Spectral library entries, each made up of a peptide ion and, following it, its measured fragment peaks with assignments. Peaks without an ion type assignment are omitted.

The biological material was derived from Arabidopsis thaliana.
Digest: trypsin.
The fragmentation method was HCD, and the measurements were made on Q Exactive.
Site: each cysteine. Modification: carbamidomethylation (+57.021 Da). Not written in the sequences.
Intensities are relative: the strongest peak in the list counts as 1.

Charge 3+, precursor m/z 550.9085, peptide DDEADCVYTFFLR
> 175.119 0.15 <y1>
> 203.067 0.29 <a2>
> 231.061 0.50 <b2>
> 276.065 0.17 <internal DC>
> 288.204 0.16 <y2>
> 360.105 0.16 <b3>
> 431.141 0.17 <b4>
> 435.272 0.31 <y3>
> 582.339 0.62 <y4>
> 637.303 0.11 <y10-H2O²⁺>
> 683.386 1.00 <y5>
> 706.196 0.21 <b6>
> 805.272 0.16 <b7>
> 828.441 0.31 <y6-H2O>
> 846.452 0.89 <y6>
> 927.509 0.23 <y7-H2O>
Probability correct: 0.99

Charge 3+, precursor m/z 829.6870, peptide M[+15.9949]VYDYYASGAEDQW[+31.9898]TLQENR
> 175.119 0.26 <y1>
> 219.116 0.47 <a2>
> 247.111 0.36 <b2>
> 289.162 0.55 <y2>
> 410.175 0.18 <b3>
> 418.205 0.85 <y3>
> 525.204 0.32 <b4>
> 546.264 1.00 <y4>
> 659.347 0.49 <y5>
> 688.265 0.43 <b5>
> 760.394 0.68 <y6>
> 783.344 0.17 <y13²⁺>
> 851.329 0.39 <b6>
> 922.365 0.37 <b7>
> 978.468 0.49 <y7>
> 1009.397 0.14 <b8>
> 1089.500 0.18 <y8-NH3>
> 1106.522 0.31 <y8>
> 1137.455 0.16 <b10>
> 1204.530 0.14 <y9-NH3>
> 1221.552 0.54 <y9>
> 1333.577 0.13 <y10-NH3>
> 1350.594 0.25 <y10>
Probability correct: 0.90

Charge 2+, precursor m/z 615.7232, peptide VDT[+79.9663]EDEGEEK
> 129.102 0.14 <y1-H2O>
> 147.113 0.13 <y1>
> 187.108 0.29 <a2>
> 215.103 0.50 <b2>
> 276.156 0.22 <y2>
> 298.141 0.15 <b3-H3PO4>
> 396.119 0.07 <b3>
> 427.183 0.10 <b4-H3PO4>
> 459.688 0.38 <y8-H3PO4²⁺>
> 462.219 0.24 <y4>
> 517.202 0.72 <y9-H3PO4²⁺>
> 542.211 0.07 <b5-H3PO4>
> 566.734 1.00 <precursor-H3PO4²⁺>
> 591.264 0.27 <y5>
> 606.721 0.07 <precursor-H2O²⁺>
> 706.289 0.47 <y6>
> 835.333 0.36 <y7>
> 918.368 0.79 <y8-H3PO4>
> 1016.339 0.23 <y8>
> 1033.393 0.66 <y9-H3PO4>
> 1131.369 0.29 <y9>
Probability correct: 0.99

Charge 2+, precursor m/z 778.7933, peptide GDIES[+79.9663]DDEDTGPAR
> 175.119 0.25 <y1>
> 243.134 0.11 <internal IE>
> 286.140 0.32 <b3>
> 343.208 0.23 <y3>
> 387.189 0.09 <a4>
> 400.230 0.58 <y4>
> 415.182 0.13 <b4>
> 501.277 0.50 <y5>
> 587.237 0.22 <y11-H3PO4²⁺>
> 599.232 0.09 <b6-H3PO4>
> 616.305 0.35 <y6>
> 636.226 0.17 <y11²⁺>
> 643.778 0.45 <y12-H3PO4²⁺>
> 692.772 0.18 <y12²⁺>
> 729.802 1.00 <precursor-H3PO4²⁺>
> 745.345 0.36 <y7>
> 769.787 0.11 <precursor-H2O²⁺>
> 860.374 0.33 <y8>
> 975.401 0.18 <y9>
> 1044.423 0.56 <y10-H3PO4>
> 1142.400 0.56 <y10>
> 1173.468 0.85 <y11-H3PO4>
> 1253.434 0.10 <y11-H2O>
> 1271.445 0.11 <y11>
Probability correct: 0.99